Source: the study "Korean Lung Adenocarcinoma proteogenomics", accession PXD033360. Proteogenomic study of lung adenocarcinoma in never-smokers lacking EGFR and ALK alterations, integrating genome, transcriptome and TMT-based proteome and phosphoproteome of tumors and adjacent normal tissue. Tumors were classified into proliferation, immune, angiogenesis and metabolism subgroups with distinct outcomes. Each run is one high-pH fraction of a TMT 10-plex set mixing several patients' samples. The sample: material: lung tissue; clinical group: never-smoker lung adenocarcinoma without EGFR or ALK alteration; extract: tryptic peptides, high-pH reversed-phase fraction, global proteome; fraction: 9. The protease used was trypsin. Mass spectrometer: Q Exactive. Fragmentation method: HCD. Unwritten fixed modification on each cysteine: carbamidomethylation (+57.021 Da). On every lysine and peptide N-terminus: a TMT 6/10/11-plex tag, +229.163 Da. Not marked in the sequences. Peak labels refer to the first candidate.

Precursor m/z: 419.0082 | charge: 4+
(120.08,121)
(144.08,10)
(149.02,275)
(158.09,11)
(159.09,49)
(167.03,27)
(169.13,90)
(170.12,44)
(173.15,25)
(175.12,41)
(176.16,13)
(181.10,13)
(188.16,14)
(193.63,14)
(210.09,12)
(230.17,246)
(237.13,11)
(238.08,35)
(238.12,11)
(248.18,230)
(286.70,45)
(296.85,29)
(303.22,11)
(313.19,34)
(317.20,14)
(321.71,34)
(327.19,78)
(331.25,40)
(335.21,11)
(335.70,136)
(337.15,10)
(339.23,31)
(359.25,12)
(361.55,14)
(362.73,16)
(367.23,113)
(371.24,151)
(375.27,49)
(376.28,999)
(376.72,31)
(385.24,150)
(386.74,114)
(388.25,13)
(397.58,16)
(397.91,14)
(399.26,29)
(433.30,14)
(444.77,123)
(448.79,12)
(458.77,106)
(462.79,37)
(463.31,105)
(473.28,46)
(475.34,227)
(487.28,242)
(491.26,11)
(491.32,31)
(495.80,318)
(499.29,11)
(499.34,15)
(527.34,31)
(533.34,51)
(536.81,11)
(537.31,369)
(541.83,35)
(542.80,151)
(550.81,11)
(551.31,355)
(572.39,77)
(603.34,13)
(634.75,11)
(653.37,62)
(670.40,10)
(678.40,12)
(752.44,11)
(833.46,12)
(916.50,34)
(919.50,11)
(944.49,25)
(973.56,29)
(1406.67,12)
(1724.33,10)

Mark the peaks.
376.28 = y1, 475.34 = y2, 572.39 = y3, 286.70 = y3²⁺, 533.34 = b2, 670.40 = b3, 335.70 = b3²⁺, 385.24 = b4²⁺, 458.77 = b5²⁺, 973.56 = b6, 487.28 = b6²⁺, 551.31 = b7²⁺, 359.25 = y1-NH3, 653.37 = b3-NH3, 327.19 = b3-NH3²⁺, 752.44 = b4-NH3, 376.72 = b4-NH3²⁺, 542.80 = b7-NH3²⁺, 237.13 = int(HV), 120.08 = immonium F, 230.17 = whole tag

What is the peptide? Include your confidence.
{"FRHVFGQPVK": "secure, 99%"}

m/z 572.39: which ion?
Peak m/z 572.39 -> y3: the last 3 residues (PVK), charge 1+.

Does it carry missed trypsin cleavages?
Missed sites: 1, after R2.